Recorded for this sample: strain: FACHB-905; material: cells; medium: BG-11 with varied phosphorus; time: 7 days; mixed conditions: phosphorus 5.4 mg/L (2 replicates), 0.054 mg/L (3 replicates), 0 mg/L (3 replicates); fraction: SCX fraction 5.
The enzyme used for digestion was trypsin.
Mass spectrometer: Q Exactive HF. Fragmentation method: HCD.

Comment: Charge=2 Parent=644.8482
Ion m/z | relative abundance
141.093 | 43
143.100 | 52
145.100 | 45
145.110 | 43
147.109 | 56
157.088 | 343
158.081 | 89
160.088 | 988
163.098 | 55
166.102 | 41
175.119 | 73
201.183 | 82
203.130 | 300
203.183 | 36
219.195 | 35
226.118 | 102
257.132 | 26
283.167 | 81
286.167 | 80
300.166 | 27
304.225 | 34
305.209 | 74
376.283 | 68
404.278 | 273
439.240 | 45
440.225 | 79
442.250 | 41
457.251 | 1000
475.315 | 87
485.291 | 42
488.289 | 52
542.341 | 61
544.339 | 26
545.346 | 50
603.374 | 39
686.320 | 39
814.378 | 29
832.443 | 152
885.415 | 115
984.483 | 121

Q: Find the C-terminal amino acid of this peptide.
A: R, arginine.

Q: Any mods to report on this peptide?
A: Yep: an iTRAQ 8-plex tag on the N-terminus.

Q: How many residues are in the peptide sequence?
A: Residue count: 10.

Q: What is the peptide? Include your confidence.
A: [iTRAQ8plex]-VAQGGDPQGR (confidence 99%)

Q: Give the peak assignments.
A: 175.119 [y_1] | 457.251 [y_4] | 686.320 [y_7] | 814.378 [y_8] | 885.415 [y_9] | 404.278 [b_1] | 475.315 [b_2] | 603.374 [b_3] | 832.443 [b_6] | 439.240 [y_4-18] | 440.225 [y_4-17] | 376.283 [a_1]

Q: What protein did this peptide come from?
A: Peptidyl-prolyl cis-trans isomerase (ppiB, B0JTK1), residues 116 to 125.

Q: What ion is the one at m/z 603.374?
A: mz=603.374; ion=b_3; description=the first 3 residues (VAQ), charge 1+